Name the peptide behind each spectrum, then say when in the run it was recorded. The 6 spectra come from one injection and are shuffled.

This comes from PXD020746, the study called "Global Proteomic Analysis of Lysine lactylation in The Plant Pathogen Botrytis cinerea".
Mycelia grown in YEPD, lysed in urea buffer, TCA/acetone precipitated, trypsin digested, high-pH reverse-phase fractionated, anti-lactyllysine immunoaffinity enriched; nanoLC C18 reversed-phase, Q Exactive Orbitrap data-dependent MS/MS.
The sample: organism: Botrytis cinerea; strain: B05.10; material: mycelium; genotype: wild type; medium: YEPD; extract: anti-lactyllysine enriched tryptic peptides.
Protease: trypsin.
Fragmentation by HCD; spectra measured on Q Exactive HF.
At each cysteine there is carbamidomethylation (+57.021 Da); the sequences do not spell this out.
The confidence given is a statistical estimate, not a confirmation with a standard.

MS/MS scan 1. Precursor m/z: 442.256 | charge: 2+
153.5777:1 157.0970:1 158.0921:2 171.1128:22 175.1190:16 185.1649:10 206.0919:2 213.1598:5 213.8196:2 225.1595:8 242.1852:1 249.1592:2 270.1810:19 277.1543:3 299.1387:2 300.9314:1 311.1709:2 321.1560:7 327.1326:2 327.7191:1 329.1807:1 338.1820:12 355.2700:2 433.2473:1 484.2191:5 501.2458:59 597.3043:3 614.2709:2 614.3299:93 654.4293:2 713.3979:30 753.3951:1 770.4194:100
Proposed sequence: LGVLYYR
Assignment confidence: 99%
Fragment ions: y6 770.42; y4 614.33; y3 501.25; y5 713.40; b2 171.11; b3 270.18; y1 175.12; y2 338.18; internal VL-CO 185.16; y2-NH3 321.16; y3-NH3 484.22; internal VL 213.16; internal LY 277.15; y4-NH3 597.30; internal LY-CO 249.16; internal YY-CO 299.14; internal YY 327.13; y1-NH3 158.09; internal GV 157.10; parent-H2O(2+) 433.25; y6-NH3 753.40; a3 242.19
Recorded at 36.4 min

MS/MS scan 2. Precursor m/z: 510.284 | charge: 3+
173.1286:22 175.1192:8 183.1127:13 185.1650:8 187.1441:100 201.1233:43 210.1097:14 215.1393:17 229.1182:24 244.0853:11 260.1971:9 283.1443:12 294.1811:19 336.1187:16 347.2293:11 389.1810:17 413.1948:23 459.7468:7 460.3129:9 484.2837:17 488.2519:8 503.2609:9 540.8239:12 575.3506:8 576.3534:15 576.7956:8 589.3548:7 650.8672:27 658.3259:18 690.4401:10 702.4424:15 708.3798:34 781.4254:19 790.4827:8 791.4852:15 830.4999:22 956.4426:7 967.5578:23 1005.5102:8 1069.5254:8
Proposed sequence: IDGYLHQLELSLK
Assignment confidence: 99%
Fragment ions: a2 201.12; y12(2+) 708.38; y11(2+) 650.87; b2 229.12; y8 967.56; y7 830.50; y8(2+) 484.28; internal DGY 336.12; y6 702.44; y9(2+) 540.82; y3 347.23; y2 260.20; y4 460.31; b9 1069.53; y5 589.35
Recorded at 49.2 min

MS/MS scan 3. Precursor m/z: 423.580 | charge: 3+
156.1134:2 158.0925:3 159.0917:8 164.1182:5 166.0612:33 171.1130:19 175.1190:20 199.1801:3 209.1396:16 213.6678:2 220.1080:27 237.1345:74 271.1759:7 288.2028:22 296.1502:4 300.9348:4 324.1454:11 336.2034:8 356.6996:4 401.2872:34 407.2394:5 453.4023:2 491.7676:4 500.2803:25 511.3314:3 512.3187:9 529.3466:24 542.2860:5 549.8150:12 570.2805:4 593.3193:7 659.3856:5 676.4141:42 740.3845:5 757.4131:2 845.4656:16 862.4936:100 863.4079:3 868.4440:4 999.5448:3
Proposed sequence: AVVHWFQIIR
Assignment confidence: 99%
Fragment ions: y6 862.49; internal VH 237.13; y5 676.41; y3 401.29; y7(2+) 500.28; y4 529.35; y2 288.20; y1 175.12; b2 171.11; internal VH-CO 209.14; y6-NH3 845.47; y8(2+) 549.82; internal HW 324.15; y4-NH3 512.32; W immonium 159.09; internal VVH 336.20; y2-NH3 271.18; b5 593.32; b6 740.38; b4 407.24; y5-NH3 659.39; internal VHWF 570.28; y7-NH3(2+) 491.77; internal HW-CO 296.15; b7 868.44; y1-NH3 158.09; y4-H2O 511.33; y7 999.54
Recorded at 45.2 min

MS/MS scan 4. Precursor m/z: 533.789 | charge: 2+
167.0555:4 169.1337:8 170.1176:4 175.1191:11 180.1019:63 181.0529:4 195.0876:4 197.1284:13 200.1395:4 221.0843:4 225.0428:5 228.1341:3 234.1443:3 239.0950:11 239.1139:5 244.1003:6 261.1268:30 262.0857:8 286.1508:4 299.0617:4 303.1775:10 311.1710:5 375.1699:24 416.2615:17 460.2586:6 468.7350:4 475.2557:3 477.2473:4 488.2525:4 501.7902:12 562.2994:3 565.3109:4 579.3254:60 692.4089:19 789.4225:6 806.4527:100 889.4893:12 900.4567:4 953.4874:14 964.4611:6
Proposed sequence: IM[Oxidation]NIYIQR
Assignment confidence: 99%
Fragment ions: y6 806.45; y4 579.33; b2 261.13; b3 375.17; y5 692.41; y3 416.26; y7 953.49; b2-CH4SO 197.13; parent-CH4SO(2+) 501.79; y7-CH4SO 889.49; y1 175.12; y2 303.18; internal M[Oxidation]N 262.09; a4 460.26; y6-NH3 789.42; b3-CH4SO 311.17; b4 488.25; y7-NH3(2+) 468.74; y2-NH3 286.15; y7(2+) 477.25; internal NI-CO 200.14; internal NI 228.13; y4-NH3 562.30
Recorded at 29.3 min

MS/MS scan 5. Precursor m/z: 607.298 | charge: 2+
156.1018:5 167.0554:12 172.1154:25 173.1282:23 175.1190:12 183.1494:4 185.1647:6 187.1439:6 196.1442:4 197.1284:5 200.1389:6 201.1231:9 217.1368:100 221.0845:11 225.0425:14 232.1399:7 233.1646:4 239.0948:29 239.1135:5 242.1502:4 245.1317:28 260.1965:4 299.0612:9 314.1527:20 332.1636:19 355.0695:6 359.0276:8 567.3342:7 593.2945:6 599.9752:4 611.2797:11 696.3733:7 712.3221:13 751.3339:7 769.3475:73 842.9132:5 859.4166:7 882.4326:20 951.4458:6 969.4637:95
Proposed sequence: MISIGTSYEGR
Assignment confidence: 99%
Fragment ions: a2 217.14; y9 969.46; y7 769.35; b2 245.13; internal IS-CO 173.13; y8 882.43; b3-H2O 314.15; b3 332.16; y6 712.32; y1 175.12; y5 611.28; internal IS 201.12; y2 232.14; y7-H2O 751.33; y9-H2O 951.45
Recorded at 35.3 min

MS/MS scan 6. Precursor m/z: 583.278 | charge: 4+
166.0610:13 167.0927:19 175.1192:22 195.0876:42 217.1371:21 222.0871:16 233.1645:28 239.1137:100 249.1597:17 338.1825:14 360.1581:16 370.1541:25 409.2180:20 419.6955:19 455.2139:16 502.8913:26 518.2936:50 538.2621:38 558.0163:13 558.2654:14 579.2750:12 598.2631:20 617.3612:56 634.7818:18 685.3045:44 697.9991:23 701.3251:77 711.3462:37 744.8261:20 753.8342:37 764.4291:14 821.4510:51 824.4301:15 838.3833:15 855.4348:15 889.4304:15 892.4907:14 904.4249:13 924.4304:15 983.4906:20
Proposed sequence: THMLDLIHTTEEAHYEAYR
Assignment confidence: 99%
Fragment ions: b2 239.11; y5 701.33; y11(2+) 685.30; y4 538.26; y12(2+) 753.83; b6 711.35; y12(3+) 502.89; b3 370.15; y17(3+) 698.00; y1 175.12; y12-H2O(2+) 744.83; y3 409.22; b5 598.26; y6(2+) 419.70; y10(2+) 634.78; internal MLD 360.16; y7(2+) 455.21; b7 824.43; y6 838.38; y15(2+) 924.43; y2 338.18; y18(4+) isotope 558.27; y18(4+) 558.02
Recorded at 37.6 min